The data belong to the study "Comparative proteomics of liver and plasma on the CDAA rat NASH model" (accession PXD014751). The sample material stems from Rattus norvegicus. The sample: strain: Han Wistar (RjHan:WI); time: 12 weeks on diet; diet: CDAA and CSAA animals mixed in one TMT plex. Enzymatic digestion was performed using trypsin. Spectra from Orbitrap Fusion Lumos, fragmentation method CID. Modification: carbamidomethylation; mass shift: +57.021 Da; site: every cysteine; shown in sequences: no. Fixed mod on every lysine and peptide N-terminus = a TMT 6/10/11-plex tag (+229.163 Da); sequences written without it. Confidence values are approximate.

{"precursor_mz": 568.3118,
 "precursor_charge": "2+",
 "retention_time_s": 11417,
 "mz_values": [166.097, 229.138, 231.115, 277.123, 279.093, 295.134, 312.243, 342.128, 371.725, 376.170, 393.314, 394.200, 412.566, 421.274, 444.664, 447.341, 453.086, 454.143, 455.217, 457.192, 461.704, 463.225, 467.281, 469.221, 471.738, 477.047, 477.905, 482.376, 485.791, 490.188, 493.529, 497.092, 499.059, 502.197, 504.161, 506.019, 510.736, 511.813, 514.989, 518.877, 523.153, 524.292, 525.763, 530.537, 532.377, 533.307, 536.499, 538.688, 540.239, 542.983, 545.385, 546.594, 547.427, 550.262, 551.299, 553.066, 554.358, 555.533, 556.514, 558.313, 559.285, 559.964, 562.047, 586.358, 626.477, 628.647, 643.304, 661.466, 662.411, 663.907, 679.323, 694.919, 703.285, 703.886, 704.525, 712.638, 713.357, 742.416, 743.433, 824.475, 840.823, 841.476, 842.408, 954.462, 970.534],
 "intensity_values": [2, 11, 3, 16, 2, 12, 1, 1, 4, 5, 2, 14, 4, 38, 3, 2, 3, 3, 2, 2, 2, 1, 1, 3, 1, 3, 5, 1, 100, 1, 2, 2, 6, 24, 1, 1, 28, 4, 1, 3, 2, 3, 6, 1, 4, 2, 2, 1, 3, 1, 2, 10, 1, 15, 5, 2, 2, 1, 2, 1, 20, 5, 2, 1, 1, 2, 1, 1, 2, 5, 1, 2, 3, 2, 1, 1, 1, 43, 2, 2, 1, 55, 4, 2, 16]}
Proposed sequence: LNEGVVEF
Estimated probability: 99%
Alternative assignments: -
Modifications: only the fixed ones
Molecular formula: C49[13C]4H83N10[15N]O16
Theoretical neutral mass: 1134.6124 Da
Precursor mass error: -2.9 ppm
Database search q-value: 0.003
Precursor neutral mass: 1134.609 Da
Peptide ends: one end was not made by the enzyme
Order not shown by the fragments: L1-N2, G4-V5
Fragment ions: y2 295.13, y3 394.20, y5 550.26, y6 679.32, b3 586.36, b5 742.42, b6 841.48, b7 970.53, y2-H2O 277.12, y3-H2O 376.17, b6-NH3 824.48, precursor-H2O++ 559.29